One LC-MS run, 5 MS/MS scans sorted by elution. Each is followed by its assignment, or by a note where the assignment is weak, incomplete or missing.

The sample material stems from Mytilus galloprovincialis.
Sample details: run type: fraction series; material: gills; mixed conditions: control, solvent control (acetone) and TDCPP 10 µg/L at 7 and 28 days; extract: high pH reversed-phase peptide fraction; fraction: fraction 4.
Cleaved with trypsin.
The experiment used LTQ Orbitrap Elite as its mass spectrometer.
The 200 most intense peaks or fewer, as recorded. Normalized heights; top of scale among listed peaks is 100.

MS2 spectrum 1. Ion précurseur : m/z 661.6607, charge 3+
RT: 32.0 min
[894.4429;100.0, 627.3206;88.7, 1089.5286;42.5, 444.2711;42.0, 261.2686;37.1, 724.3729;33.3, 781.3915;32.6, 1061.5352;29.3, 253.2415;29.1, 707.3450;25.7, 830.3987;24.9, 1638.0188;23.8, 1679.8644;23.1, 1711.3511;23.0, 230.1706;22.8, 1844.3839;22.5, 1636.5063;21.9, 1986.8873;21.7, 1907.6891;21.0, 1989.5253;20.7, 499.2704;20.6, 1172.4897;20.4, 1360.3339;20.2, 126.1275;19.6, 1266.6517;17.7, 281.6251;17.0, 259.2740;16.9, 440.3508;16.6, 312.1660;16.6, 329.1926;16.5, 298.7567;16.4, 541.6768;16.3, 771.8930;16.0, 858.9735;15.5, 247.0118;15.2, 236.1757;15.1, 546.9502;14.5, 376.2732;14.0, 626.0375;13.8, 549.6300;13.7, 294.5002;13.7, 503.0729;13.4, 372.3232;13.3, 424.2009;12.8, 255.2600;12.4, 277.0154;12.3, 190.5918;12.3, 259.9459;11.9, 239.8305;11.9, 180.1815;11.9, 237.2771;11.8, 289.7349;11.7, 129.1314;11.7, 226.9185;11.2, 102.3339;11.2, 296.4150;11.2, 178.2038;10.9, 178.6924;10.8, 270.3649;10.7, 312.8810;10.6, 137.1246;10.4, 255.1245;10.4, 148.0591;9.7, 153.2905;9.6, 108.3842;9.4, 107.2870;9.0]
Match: [TMT6plex]-RGSMGEAGNP[Oxidation]GPP[Oxidation]GQPGR [40%]
Neutral mass: 1981.960 Da
Fragment matches:
y3 329.19
y6 627.32
y7 724.37
y8 781.39
y9 894.44
b9 1089.53
y3-NH3 312.17
y7-NH3 707.35
b6-NH3 830.40
a9 1061.54
intact tag 230.17
reporter 126.13
reporter 129.13

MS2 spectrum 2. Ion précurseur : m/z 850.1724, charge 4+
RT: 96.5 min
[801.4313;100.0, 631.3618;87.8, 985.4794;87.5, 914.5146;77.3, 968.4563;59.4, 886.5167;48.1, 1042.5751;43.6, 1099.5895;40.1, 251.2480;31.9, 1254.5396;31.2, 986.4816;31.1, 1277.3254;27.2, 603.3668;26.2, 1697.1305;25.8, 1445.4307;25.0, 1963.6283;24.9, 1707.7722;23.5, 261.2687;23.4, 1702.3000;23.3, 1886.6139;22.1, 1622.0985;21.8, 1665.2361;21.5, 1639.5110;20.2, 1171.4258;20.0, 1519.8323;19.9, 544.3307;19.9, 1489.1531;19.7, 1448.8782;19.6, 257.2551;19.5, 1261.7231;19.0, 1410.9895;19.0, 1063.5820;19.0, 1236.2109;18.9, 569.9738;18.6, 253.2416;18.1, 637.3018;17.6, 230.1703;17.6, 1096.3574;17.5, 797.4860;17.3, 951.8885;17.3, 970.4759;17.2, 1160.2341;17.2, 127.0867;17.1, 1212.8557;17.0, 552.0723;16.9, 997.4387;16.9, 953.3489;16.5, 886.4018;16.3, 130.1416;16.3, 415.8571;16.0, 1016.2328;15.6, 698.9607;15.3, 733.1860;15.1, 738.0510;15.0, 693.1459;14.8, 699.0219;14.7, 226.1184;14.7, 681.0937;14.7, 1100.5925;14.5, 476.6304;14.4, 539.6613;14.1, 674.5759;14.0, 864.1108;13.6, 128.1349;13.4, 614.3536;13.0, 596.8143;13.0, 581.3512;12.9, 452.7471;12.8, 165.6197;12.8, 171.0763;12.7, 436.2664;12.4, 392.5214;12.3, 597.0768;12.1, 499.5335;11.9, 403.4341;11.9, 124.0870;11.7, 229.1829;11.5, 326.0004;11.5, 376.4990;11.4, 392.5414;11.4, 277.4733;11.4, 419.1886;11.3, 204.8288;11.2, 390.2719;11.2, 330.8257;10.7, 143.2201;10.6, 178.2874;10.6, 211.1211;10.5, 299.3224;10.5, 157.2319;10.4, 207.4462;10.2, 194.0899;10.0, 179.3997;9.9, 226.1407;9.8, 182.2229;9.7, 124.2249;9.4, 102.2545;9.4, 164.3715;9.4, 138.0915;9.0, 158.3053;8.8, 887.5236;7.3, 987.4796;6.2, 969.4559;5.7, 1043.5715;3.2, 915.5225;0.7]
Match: [TMT6plex]-GISGSP[Oxidation]GLQGPP[Oxidation]GPQGPNGPLGNDGPQGERGER [30%]
Neutral mass: 3396.660 Da
Fragment matches:
y9 985.48
b4 544.33
b5 631.36
b7 801.43
b8 914.51
b9 1042.58
b10 1099.59
y9-NH3 968.46
y12-NH3 1254.54
a5 603.37
a8 886.52
intact tag 230.17
reporter 128.13
reporter 130.14
a8 iso1 887.52
b8 iso1 915.52
y9-NH3 iso1 969.46
y9 iso1 986.48
y9 iso2 987.48
b9 iso1 1043.57
b10 iso1 1100.59

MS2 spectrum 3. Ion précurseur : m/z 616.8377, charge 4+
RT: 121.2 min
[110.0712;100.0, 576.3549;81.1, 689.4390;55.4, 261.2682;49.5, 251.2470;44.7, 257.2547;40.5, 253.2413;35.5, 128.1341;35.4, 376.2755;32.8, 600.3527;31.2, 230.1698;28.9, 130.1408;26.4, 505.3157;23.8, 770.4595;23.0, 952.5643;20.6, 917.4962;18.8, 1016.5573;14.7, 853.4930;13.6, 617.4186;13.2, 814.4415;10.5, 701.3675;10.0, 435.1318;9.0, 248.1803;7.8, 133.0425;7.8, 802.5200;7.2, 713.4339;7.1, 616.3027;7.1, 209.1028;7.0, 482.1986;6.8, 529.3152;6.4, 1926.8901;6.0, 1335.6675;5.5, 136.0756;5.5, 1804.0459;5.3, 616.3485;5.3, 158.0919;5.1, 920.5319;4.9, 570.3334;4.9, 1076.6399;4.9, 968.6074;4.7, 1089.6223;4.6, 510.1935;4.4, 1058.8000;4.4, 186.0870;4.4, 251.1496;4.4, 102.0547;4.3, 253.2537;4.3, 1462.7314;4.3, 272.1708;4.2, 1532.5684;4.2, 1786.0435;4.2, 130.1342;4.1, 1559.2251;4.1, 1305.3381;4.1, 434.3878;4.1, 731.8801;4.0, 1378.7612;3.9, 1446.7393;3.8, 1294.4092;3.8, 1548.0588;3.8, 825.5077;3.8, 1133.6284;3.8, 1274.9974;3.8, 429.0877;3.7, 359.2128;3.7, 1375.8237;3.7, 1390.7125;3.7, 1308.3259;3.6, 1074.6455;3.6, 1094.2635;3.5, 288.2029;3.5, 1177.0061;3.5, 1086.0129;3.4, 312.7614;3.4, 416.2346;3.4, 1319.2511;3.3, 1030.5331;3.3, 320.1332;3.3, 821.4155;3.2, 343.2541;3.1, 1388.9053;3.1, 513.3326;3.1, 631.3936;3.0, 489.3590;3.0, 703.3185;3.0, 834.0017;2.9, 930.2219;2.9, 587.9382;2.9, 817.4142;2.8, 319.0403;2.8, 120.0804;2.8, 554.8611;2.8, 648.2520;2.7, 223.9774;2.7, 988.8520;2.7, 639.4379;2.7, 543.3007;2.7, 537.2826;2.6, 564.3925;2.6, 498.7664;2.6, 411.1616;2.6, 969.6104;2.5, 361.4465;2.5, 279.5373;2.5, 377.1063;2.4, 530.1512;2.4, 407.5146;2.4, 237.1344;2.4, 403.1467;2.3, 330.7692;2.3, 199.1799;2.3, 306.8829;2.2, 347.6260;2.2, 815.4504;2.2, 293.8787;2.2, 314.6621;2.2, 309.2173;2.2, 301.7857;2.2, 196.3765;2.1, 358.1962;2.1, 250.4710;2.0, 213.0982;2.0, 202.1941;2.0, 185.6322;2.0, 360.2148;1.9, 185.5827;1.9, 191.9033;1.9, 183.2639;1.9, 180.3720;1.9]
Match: [TMT6plex]-ELGALGM[Oxidation]VHAEN[Deamidated]GHLIAEK[TMT6plex] [90%]
Cleavages seen: 12 of 18 | Taxon: Mytilus galloprovincialis | Neutral mass: 2463.322 Da | Residues whose order the peaks leave open: L2-G3, H9-H14
Fragment matches:
y1 376.28
y2 505.32
y3 576.35
y4 689.44
y5 802.52
b1 359.21
b3 529.32
b4 600.35
b5 713.43
b6 770.46
b7 917.50
b8 1016.56
b7-CH4SO 853.49
b8-CH4SO 952.56
b9-CH4SO 1089.62
b11-H2O 1335.67
int(HA) 209.10
int(VH) 237.13
int(HL) 251.15
immonium E 102.05
immonium H 110.07
intact tag 230.17
reporter 128.13
reporter 130.13
reporter 130.14
b1 iso1 360.21

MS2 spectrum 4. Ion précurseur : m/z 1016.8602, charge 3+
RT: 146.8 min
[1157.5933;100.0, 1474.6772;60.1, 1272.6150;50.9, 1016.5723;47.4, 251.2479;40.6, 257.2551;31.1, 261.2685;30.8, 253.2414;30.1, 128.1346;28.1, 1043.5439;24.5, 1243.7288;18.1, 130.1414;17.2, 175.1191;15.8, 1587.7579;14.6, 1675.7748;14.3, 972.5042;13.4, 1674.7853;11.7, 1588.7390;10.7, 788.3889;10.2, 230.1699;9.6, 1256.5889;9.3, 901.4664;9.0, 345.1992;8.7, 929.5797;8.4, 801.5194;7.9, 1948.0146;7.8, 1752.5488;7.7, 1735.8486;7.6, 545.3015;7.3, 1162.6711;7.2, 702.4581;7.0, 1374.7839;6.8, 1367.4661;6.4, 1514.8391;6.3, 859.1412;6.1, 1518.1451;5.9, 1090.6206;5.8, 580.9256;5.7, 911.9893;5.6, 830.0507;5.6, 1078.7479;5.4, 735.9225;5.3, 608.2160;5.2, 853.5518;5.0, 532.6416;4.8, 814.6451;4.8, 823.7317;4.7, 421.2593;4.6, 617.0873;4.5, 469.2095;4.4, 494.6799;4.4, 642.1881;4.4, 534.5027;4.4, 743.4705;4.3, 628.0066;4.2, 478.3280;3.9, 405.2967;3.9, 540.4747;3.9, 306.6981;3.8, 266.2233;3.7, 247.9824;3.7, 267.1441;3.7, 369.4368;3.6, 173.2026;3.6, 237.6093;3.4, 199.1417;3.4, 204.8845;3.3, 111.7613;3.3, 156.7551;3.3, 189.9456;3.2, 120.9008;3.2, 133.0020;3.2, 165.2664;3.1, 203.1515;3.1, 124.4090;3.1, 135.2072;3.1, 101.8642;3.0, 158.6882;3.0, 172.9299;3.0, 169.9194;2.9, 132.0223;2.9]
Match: [TMT6plex]-DK[TMT6plex]VQSLNMSLSDN[Deamidated]NAALNELQER [95%]; [TMT6plex]-DK[TMT6plex]VQSLNMSLSDNN[Deamidated]AALNELQER [5%]
Localization is not certain.
Cleavages seen: 16 of 22 | Taxon: Mytilus galloprovincialis | Neutral mass: 3047.559 Da | Residues whose order the peaks leave open: S5-N7, S11-D12, N18-E19, L20-E22
Fragment matches, taking the likeliest candidate:
y1 175.12
y4 545.30
y6 788.39
y7 901.47
y8 972.50
y9 1043.54
y10 1157.59
y11 1272.62
y13 1474.68
y14 1587.76
y15 1674.79
b1 345.20
b2 702.46
b3 801.52
b4 929.58
b7 1243.73
b8 1374.78
intact tag 230.17
reporter 128.13
reporter 130.14
y15 iso1 1675.77

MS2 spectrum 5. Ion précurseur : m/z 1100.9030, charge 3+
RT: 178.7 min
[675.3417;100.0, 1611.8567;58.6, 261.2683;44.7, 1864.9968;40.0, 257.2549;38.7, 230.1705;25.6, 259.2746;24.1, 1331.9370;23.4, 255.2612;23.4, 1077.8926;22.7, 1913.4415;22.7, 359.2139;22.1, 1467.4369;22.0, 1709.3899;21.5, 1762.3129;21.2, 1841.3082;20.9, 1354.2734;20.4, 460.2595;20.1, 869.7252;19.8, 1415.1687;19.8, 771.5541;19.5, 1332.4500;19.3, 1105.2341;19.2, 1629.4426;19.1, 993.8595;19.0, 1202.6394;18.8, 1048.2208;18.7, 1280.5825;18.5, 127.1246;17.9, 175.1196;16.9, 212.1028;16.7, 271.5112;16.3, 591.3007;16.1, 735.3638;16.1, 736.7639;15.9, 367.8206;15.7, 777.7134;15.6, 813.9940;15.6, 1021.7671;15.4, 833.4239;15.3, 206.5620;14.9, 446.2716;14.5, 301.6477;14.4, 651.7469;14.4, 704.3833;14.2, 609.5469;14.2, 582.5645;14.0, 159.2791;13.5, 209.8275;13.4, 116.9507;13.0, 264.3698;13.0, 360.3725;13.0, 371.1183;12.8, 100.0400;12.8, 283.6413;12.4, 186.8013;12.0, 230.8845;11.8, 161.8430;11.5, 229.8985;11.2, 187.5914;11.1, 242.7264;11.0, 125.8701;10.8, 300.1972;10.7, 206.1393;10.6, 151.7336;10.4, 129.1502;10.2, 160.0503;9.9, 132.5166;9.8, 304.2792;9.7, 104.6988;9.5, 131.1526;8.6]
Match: [TMT6plex]-ETMLTTSN[Deamidated]GDRPGVPNVVVIVTDGESNIR [80%]
Neutral mass: 3299.687 Da
Fragment matches:
y1 175.12
y6 675.34
y11 1202.64
y15 1611.86
y18 1865.00
b1 359.21
b2 460.26
b3 591.30
b4 704.38
b10 1280.58
intact tag 230.17
reporter 127.12